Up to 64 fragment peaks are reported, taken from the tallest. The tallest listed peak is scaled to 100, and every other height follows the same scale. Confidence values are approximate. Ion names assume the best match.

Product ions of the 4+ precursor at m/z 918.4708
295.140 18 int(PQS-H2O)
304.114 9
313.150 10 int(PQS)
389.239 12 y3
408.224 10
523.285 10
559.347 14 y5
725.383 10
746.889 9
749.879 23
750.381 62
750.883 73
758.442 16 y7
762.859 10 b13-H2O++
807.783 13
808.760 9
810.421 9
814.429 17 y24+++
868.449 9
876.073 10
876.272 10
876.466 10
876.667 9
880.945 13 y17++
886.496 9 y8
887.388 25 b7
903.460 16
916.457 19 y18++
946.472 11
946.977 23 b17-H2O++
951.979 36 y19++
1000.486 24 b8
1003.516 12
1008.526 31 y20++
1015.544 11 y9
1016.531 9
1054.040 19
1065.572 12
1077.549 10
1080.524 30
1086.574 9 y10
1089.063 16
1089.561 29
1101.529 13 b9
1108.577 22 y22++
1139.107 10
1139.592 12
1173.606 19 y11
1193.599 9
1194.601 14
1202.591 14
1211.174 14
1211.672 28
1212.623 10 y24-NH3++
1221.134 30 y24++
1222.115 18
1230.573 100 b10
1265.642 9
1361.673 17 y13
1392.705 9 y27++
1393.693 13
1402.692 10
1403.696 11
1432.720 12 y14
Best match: VWSRNEDITEPQSILAAAEKAGMSAEQAQGLLEK
How sure: 90%
Elemental formula: C157H256N44O55S | Calculated monoisotopic mass: 3669.8308 Da | Explained intensity: 46% | From protein: Glutathione S-transferase kappa 1 (GSTK1, Q9Y2Q3) | Residues: 125-158 | Precursor neutral mass: 3669.854 Da

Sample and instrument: Species in the dataset: Homo sapiens and Mus musculus. Enzymatic digestion was performed using trypsin. Instrument: Q Exactive.